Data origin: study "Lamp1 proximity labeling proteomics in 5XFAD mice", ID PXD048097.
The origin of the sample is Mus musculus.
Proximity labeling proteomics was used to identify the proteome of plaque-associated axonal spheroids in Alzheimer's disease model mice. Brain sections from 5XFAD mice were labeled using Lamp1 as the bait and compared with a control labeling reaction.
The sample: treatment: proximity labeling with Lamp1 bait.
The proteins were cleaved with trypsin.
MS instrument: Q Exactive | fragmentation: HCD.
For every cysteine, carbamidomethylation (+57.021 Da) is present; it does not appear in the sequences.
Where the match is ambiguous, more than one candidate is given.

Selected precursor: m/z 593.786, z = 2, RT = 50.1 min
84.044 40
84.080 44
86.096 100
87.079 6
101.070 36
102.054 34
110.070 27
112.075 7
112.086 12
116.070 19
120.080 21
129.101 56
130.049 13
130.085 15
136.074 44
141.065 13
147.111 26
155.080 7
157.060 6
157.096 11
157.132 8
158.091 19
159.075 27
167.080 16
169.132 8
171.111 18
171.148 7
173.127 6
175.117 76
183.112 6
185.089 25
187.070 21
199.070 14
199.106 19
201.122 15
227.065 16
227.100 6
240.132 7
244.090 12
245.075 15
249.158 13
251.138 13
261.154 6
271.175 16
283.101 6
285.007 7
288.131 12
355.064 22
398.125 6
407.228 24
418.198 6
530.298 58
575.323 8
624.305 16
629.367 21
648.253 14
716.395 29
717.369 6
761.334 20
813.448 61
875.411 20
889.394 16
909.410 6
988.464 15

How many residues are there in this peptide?
The peptide is 11 residues long.

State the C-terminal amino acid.
Arginine [R].

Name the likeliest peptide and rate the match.
TPVQLDDEGGR, 90%

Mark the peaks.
{"imm E-H2O": 84.04, "imm L/I": 86.10, "imm Q": 101.07, "imm E": 102.05, "imm R-NH3": 112.09, "y1-NH3": 158.09, "a2": 171.11, "y1": 175.12, "b2": 199.11, "internal EGG": 244.09, "y4": 418.20, "y6": 648.25, "y7": 761.33, "y8": 889.39, "y9": 988.46}
Probable second peptide in the scan: EDEPSVGQVAR (2+, m/z 593.79): b2 245.08, y5 530.30, y6 629.37, y7 716.40, y8 813.45